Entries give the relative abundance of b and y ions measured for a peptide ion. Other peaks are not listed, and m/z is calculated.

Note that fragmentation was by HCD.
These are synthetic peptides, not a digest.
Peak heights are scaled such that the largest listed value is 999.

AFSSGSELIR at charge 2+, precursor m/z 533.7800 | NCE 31
175.119		47 (y1)
219.113		232 (b2)
288.203		27 (y2)
306.145		48 (b3)
309.184		2 (y5^2)
381.211		8 (y7^2)
401.287		41 (y3)
424.727		4 (y8^2)
498.261		10 (y9^2)
530.330		39 (y4)
617.362		87 (y5)
674.383		255 (y6)
761.415		291 (y7)
848.447		999 (y8)
995.516		18 (y9)

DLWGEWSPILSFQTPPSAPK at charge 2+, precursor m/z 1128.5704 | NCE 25
244.166		332 (y2)
315.203		89 (y3)
415.198		78 (b3)
596.340		999 (y6)
601.262		274 (b5)
691.888		107 (y13^2)
697.388		189 (y7)
787.341		347 (b6)
825.446		129 (y8)
874.373		682 (b7)
921.475		130 (y17^2)
972.515		143 (y9)
1014.515		256 (y18^2)
1059.547		411 (y10)
1084.510		197 (b9)
1172.631		250 (y11)
1197.594		170 (b10)
1382.768		581 (y13)
1469.800		234 (y14)

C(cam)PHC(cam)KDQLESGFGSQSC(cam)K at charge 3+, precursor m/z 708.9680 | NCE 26
147.113		84 (y1)
258.091		293 (b2)
307.143		115 (y2)
394.175		140 (y3)
463.684		148 (b7^2)
520.226		471 (b8^2)
584.747		496 (b9^2)
609.266		101 (y5)
628.263		341 (b10^2)
656.774		151 (b11^2)
666.288		762 (y6)
813.356		130 (y7)
865.877		185 (y15^2)
866.364		191 (b15^2)
870.377		574 (y8)
934.407		795 (y16^2)
957.409		999 (y9)
1086.452		479 (y10)

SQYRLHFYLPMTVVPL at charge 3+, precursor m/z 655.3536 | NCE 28
132.102		5 (y1)
216.098		4 (b2)
229.155		999 (y2)
328.223		28 (y3)
393.206		7 (b6^2)
466.741		19 (b7^2)
535.262		6 (b4)
548.272		63 (b8^2)
604.814		177 (b9^2)
648.346		8 (b5)
653.341		54 (b10^2)
718.861		82 (b11^2)
769.385		149 (b12^2)
785.405		33 (b6)
818.919		73 (b13^2)
868.453		33 (b14^2)
932.474		24 (b7)
1095.537		36 (b8)
1208.621		226 (b9)

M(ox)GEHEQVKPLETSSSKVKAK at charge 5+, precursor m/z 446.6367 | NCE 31
147.113		499 (y1)
218.150		672 (y2)
223.160		117 (y4^2)
278.840		25 (y8^3)
287.208		96 (y5^2)
312.522		64 (y9^3)
330.724		240 (y6^2)
346.245		436 (y3)
374.240		501 (y7^2)
417.756		855 (y8^2)
425.582		276 (y12^3)
445.313		823 (y4)
468.280		999 (y9^2)
468.280		999 (y13^3)
471.166		71 (b4)
532.801		460 (y10^2)
543.989		44 (y15^3)
573.408		254 (y5)
589.343		210 (y11^2)
632.690		82 (y17^3)
637.869		690 (y12^2)
660.440		264 (y6)
701.917		85 (y13^2)
728.267		50 (b6)
747.472		325 (y7)
827.335		78 (b7)
834.504		192 (y8)
935.552		88 (y9)
1064.595		106 (y10)